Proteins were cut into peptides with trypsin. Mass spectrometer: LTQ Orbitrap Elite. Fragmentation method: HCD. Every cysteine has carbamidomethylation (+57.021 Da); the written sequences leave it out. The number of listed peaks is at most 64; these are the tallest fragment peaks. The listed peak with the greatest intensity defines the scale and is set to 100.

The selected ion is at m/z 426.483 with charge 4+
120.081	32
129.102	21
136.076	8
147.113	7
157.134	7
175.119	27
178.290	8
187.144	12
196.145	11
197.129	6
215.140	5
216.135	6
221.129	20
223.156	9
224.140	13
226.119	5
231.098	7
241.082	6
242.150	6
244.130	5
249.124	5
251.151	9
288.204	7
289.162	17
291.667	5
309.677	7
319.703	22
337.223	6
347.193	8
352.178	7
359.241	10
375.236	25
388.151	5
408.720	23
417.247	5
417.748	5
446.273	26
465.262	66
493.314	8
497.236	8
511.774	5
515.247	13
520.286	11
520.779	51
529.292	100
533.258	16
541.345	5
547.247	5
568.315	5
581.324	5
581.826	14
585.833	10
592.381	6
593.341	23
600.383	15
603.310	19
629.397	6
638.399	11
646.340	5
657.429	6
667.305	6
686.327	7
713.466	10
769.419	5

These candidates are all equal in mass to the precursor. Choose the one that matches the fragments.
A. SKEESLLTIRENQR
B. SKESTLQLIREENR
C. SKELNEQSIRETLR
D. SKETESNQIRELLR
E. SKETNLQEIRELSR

B = SKESTLQLIREENR. Matched b and y ions stand at 2 for A, 11 for B, 3 for C, 3 for D and 3 for E.

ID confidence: almost certain
Fragment annotation: 175.119 = y1, 187.144 = internal TL-CO, 197.129 = internal TL-H2O, 215.140 = internal TL, 216.135 = b2, 242.150 = internal LQ, 289.162 = y2, 352.178 = y5++, 408.720 = y6++, 465.262 = y7++, 515.247 = b5-H2O, 520.286 = y8-H2O++, 520.779 = y8-NH3++, 529.292 = y8++, 533.258 = b5, 547.247 = y4, 585.833 = y9++, 646.340 = b6, 686.327 = y5-NH3